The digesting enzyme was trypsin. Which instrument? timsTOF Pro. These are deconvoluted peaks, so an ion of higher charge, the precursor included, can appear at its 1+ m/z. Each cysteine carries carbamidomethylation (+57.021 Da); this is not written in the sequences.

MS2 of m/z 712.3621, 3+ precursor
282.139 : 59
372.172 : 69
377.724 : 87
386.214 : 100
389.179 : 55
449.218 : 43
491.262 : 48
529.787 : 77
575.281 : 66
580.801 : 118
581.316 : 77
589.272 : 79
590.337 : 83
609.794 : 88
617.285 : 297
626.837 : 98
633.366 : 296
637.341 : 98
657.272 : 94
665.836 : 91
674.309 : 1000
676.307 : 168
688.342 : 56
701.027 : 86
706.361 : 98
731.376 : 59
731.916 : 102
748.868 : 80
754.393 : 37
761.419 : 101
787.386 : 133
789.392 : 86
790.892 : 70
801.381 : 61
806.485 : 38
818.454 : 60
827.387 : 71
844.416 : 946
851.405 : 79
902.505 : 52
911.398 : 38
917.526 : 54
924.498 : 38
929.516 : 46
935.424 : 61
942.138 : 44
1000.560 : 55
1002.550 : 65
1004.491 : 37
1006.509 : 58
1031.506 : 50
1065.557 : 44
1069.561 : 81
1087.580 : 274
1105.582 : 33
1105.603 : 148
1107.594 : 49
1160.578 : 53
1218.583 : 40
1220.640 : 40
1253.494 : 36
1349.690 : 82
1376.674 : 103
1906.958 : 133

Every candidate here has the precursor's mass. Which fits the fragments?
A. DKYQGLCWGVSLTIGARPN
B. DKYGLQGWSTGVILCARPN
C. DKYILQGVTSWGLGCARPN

C, which is DKYILQGVTSWGLGCARPN. Number of matched b and y ions: 1 for A, 2 for B and 13 for C.

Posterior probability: 0.99
Peak assignments: 386.21 y3; 389.18 b3-H2O; 609.79 y11++; 617.29 y5; 633.37 b5; 637.34 b11-H2O++; 657.27 y6-NH3; 665.84 b12-H2O++; 674.31 y6; 706.36 prec-H2O+++; 731.38 b13++; 761.42 b6; 787.39 y7; 818.45 b7; 827.39 y8-NH3; 844.42 y8; 917.53 b8; 1000.56 b9-H2O; 1087.58 b10-H2O; 1105.58 b10; 1218.58 y11